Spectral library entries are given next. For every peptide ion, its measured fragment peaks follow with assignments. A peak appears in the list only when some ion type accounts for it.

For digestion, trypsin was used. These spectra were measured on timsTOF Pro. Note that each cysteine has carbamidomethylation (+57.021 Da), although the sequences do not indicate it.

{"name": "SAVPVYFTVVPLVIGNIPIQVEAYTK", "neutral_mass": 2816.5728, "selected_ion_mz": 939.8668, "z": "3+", "masses": [258.143,285.153,355.197,360.191,423.296,454.264,480.315,482.260,507.258,524.788,567.312,581.326,594.358,608.303,611.300,617.328,638.349,707.373,710.369,714.888,764.399,820.420,838.427,847.431,865.448,946.508,964.510,1048.564,1063.576,1064.583,1161.650,1275.695,1315.687,1332.713,1372.787,1445.798,1467.853,1485.877,1542.889,1544.870,1737.979,1755.002,1770.022,1854.059,2543.422,2560.445], "heights": [3,3,3,2,2,4,1,4,2,15,1,4,9,3,5,10,5,13,3,4,10,1,10,3,3,5,5,100,4,4,2,6,1,10,1,10,4,7,5,2,4,14,4,4,3,5], "assignment": ["b3","int. IGN","b4","int. PVY","int. PLVI","b5","int. PLVIG","y4","int. PVYF","y9^2","int. PIQVE","y10^2","int. PLVIGN","int. PVYFT","y5","b6","y11^2","int. PVYFTV","y6","y13-NH3^2","b7","y7-H2O","y7","b8-H2O","b8","b9-H2O","b9","y9","b10","b10 iso1","y10","y11","y12-NH3","y12","b13","y13","b14-H2O","b14","b15","y14","y16-NH3","y16","b17","y17","y23-NH3","y23"]}
Est. probability: 0.99

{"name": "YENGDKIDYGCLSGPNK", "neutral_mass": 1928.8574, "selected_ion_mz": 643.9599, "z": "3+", "masses": [265.117,293.111,341.185,358.207,392.179,415.225,502.258,562.176,579.204,615.347,638.281,658.277,667.820,690.271,733.849,775.391,832.393,935.409,995.461,1110.494,1137.502,1223.561,1637.760,1748.783,1766.803], "heights": [15,6,7,13,8,13,53,8,7,33,8,8,7,17,6,12,35,12,18,11,7,18,100,31,36], "assignment": ["a2","b2","y3-NH3","y3","int. IDY","y4","y5","b5-NH3","b5","y6","precursor-NH3^3","b11^2","y12-NH3^2","b6-NH3","y13^2","y7","y8","b8","y9","y10","b10-H2O","y11","y15","y16-H2O","y16"]}
Est. probability: 0.99

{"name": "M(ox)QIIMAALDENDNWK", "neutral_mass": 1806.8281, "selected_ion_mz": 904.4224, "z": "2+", "masses": [276.098,333.189,355.232,361.188,389.184,447.231,474.272,486.270,502.265,633.309,676.302,676.353,687.323,704.346,758.365,788.330,805.342,822.392,830.891,888.463,920.371,1033.454,1087.477,1104.491,1175.530,1289.539,1306.566,1419.663,1807.828], "heights": [12,3,4,6,51,15,8,9,47,19,24,7,6,25,4,4,15,5,5,3,39,44,4,64,56,5,35,18,100], "assignment": ["b2","y2","int. QII","a3","b3","y3","a4","int. QIIM","b4","b5","y5","a6","b6-NH3","b6","b7-NH3","y6-NH3","y6","y14-NH3^2","y14^2","b8","y7","y8","y9-NH3","y9","y10","y11-NH3","y11","y12","precursor"]}
Est. probability: 0.95
Also possible: MQIIM(ox)AALDENDNWK (0.05)

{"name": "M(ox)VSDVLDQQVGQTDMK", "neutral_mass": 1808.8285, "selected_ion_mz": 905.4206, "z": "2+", "masses": [278.149,393.178,449.169,494.223,548.234,622.287,661.316,679.303,730.336,760.358,778.364,896.907,1114.494,1131.527,1149.513,1262.610,1809.833], "heights": [9,7,38,12,17,12,33,48,6,10,12,29,5,9,17,21,100], "assignment": ["y2","y3","b4","y4","b5","y5","b6","y6","y13-NH3^2","y7-H2O","y7","precursor-NH3^2","b10-NH3","b10","y10","y11","precursor"]}
Est. probability: 0.99

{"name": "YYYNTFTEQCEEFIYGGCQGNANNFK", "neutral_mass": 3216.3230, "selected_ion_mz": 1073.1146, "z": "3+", "masses": [327.135,522.266,547.179,583.757,593.299,604.241,677.295,687.277,705.285,764.365,795.361,834.334,852.357,892.423,1035.416,1052.450,1109.471,1110.478,1166.497,1329.560,1442.644,1611.600,1628.614,1757.668,1775.689,1871.758,2007.828], "heights": [3,8,8,8,15,4,3,6,3,35,6,10,26,14,4,21,6,6,41,100,13,10,14,13,21,15,10], "assignment": ["b2","y4","int. EQCE","y11^2","y5","b4","a5","b5-H2O","b5","y7","y14^2","b6-H2O","b6","y8","y9-NH3","y9","y10","y10 iso1","y11","y12","y13","b12-NH3","b12","b13-H2O","b13","b14-NH3","y17"]}
Est. probability: 0.99